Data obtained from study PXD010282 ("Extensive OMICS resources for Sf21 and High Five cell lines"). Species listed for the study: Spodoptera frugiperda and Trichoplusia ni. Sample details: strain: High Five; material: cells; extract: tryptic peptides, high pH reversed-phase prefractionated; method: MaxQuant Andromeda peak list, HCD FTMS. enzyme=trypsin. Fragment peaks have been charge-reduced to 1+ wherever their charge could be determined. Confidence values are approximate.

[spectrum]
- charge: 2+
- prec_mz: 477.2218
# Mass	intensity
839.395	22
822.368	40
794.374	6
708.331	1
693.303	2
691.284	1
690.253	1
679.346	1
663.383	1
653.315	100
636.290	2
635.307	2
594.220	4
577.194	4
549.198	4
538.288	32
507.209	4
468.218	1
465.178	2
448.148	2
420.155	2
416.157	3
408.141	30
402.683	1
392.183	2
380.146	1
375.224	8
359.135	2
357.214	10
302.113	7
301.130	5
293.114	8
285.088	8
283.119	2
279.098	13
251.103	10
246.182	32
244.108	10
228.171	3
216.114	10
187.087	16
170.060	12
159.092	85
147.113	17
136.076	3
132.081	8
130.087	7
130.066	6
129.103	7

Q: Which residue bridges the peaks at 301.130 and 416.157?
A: The distance between the peaks is 115.027, which fits the residue mass of aspartate (D), 115.027.

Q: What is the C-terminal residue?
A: Lysine (K)

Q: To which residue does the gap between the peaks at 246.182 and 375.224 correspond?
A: Between the peaks lies a gap of 129.042, matching glutamate (E), for which the residue mass is 129.043.

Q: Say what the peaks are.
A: 129.103 is y1-H2O; 130.087 is y1-NH3; 136.076 is immonium Y; 147.113 is y1; 159.092 is immonium W; 216.114 is GW-CO internal; 228.171 is y2-H2O; 244.108 is GW internal; 246.182 is y2; 251.103 is DY-CO internal; 279.098 is DY internal; 283.119 is b3-H2O; 293.114 is YE internal; 301.130 is b3; 302.113 is WD internal; 357.214 is y3-H2O; 359.135 is GWD internal; 375.224 is y3; 392.183 is YEV internal; 408.141 is DYE internal; 416.157 is b4; 465.178 is WDY internal; 468.218 is precursor-H2O++; 507.209 is DYEV internal; 538.288 is y4; 594.220 is WDYE internal; 635.307 is y5-H2O; 636.290 is y5-NH3; 653.315 is y5; 690.253 is b6-H2O; 822.368 is y6-NH3; 839.395 is y6

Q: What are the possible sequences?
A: GGWDYEVK, almost certain, 99%

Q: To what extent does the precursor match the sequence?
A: Error in ppm: 0.0 (calculated m/z 477.2218).